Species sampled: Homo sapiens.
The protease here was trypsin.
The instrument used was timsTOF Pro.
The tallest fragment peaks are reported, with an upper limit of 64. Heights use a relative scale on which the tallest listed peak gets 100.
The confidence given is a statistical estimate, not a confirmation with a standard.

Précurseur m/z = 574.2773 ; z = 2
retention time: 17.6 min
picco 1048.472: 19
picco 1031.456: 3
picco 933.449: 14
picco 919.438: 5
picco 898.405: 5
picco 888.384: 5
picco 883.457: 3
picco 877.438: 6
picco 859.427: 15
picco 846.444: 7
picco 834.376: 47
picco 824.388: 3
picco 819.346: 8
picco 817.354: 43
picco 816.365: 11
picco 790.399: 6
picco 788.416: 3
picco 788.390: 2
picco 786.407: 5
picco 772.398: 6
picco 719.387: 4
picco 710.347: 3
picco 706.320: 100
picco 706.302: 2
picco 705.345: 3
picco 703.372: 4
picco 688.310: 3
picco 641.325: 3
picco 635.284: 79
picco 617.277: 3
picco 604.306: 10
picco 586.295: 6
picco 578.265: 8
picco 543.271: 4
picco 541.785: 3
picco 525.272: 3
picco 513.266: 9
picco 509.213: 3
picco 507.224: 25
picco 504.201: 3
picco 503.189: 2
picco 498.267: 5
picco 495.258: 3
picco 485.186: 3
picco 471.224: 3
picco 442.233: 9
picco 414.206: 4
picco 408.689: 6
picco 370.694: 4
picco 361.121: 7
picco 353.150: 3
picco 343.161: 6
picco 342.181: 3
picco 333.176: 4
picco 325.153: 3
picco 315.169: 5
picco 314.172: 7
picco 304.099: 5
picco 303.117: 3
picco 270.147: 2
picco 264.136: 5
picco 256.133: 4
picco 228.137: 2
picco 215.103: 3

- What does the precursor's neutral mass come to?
  Taking the proton mass 1.00728 off the m/z and then multiplying by 2 gives 1146.540 Da.

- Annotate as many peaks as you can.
  706.320 [y7], 635.284 [y6], 834.376 [y8], 817.354 [y8-NH3], 507.224 [y4], 1048.472 [y10], 933.449 [y9], 816.365 [y8-H2O], 442.233 [b4], 513.266 [b5], 578.265 [y5], 361.121 [internal C(pam)EG], 314.172 [b3], 408.689 [y8-H2O²⁺], 343.161 [internal DVQ], 304.099 [internal C(pam)E], 315.169 [y3-H2O], 333.176 [y3], 215.103 [b2], 495.258 [b5-H2O], 617.277 [y6-H2O], 688.310 [y7-H2O], 1031.456 [y10-NH3], 641.325 [b7]

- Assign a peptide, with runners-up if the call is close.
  {"VDVQAGAC(pam)EGK": "secure"}

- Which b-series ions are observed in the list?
  b2, b3, b4, b5 and b7.

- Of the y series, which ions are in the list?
  y3, y4, y5, y6, y7, y8, y9 and y10.

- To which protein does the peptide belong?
  Complement C4-A (C4A, P0C0L4), residues 560 to 570; the same sequence is also encoded elsewhere (other genes: 1).

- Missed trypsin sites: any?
  It has none.